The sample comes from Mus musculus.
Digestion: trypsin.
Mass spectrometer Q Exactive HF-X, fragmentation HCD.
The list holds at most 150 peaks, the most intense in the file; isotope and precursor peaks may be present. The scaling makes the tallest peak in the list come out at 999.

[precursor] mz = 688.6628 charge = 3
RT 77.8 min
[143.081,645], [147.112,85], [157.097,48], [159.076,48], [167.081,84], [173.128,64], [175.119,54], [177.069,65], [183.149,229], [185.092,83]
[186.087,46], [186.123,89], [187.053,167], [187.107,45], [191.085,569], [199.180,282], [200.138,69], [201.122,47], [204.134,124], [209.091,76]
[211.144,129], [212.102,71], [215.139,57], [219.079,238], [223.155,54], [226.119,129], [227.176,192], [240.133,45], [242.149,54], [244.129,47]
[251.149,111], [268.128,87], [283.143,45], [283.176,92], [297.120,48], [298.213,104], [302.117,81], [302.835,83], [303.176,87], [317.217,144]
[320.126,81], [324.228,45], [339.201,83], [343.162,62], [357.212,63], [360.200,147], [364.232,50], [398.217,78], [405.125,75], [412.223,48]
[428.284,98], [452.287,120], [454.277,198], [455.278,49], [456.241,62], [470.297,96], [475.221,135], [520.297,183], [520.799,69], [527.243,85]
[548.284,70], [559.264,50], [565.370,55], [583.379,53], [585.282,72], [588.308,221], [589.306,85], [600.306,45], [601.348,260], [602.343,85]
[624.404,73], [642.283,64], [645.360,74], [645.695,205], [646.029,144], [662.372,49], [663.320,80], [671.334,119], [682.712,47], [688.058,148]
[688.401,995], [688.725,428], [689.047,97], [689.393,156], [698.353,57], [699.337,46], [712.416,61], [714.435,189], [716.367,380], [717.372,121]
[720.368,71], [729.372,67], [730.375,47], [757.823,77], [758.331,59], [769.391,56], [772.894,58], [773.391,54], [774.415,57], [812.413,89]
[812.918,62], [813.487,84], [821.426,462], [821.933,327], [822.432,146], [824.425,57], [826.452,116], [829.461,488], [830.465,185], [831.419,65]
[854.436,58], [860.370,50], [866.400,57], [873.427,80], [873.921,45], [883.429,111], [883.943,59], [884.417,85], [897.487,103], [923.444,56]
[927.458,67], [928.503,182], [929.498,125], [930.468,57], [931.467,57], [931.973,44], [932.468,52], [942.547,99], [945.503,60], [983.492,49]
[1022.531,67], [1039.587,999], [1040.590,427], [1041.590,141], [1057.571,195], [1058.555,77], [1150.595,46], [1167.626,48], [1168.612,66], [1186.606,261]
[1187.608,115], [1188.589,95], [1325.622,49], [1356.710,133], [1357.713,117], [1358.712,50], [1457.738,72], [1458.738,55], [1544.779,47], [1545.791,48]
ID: SMTCPSTGLEEDVLFHIGK (0.99)
Mods: none
Molecular formula: C89H142N22O30S2
Error: -1.8 ppm
Share of listed intensity explained: 28%
Cleavages seen: 15 of 18
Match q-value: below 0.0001
Protein: 2-oxoglutarate dehydrogenase complex component E1 (Ogdh, Q60597)
Protein positions: 601-619
Measured neutral mass: 2062.967 Da
Residues whose order the peaks leave open: S1-M2, G8-L9, E11-D12
Assigned peaks:
mz,ion
147.112,y1
204.134,y2
317.217,y3
454.277,y4
601.348,y5
714.435,y6
813.487,y7
1057.571,y9
1186.606,y10
1356.710,y12
1457.738,y13
729.372,y13++
1544.779,y14
772.894,y14++
821.426,y15++
923.444,y17++
219.079,b2
320.126,b3
186.123,y2-H2O
187.107,y2-NH3
1168.612,y10-H2O
585.282,y10-NH3++
720.368,y13-H2O++
812.413,y15-H2O++
302.117,b3-H2O
405.125,b4-H2O
860.370,b9-H2O
191.085,a2
343.162,int(PSTG)
398.217,int(LFH)
456.241,int(PSTGL)
455.278,y4 isotope
773.391,y14++ isotope
812.918,y15-H2O++ isotope
821.933,y15++ isotope
822.432,y15++ 2nd isotope
1187.608,y10 isotope
1357.713,y12 isotope
1358.712,y12 2nd isotope
1458.738,y13 isotope
1545.791,y14 isotope
Probably co-isolated: IIAATIENAQPILQIDNAR, 3+, precursor 688.72. Ions: y1 175.119, b2 227.176, b3 298.213, y3 360.200, b5 470.297, y4 475.221, b6 583.379, y5 588.308, y6 716.367, y9 1039.587